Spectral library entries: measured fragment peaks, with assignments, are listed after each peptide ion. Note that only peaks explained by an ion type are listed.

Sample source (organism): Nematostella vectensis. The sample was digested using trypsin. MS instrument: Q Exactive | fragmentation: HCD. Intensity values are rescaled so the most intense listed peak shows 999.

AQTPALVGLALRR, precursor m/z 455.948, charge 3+
101.071 | 45 <imm(Q)>
141.102 | 49 <internal PA-CO>
169.097 | 99 <internal PA>
171.113 | 52 <internal GL>
175.119 | 207 <y1>
183.076 | 222 <b2-NH3>
199.107 | 48 <internal TP>
200.103 | 370 <b2>
282.181 | 76 <internal PAL>
284.124 | 47 <b3-NH3>
301.151 | 69 <b3>
355.901 | 136 <y10+++>
392.761 | 57 <y7++>
449.303 | 137 <y8++>
484.822 | 195 <y9++>
533.348 | 999 <y10++>
583.872 | 656 <y11++>
639.388 | 147 <y12-NH3++>
668.418 | 70 <y6-NH3>
685.450 | 60 <y6>
Match confidence: high

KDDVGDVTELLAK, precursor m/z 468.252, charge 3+
102.055 | 194 <imm(E)>
129.102 | 634 <y1-H2O>
130.086 | 222 <y1-NH3>
147.113 | 396 <y1>
200.139 | 301 <y2-H2O>
218.151 | 427 <y2>
244.130 | 137 <b2>
331.234 | 256 <y3>
344.181 | 200 <internal TEL>
444.319 | 336 <y4>
458.223 | 151 <b4>
573.362 | 381 <y5>
630.272 | 999 <b6>
674.410 | 692 <y6>
729.342 | 157 <b7>
Match confidence: high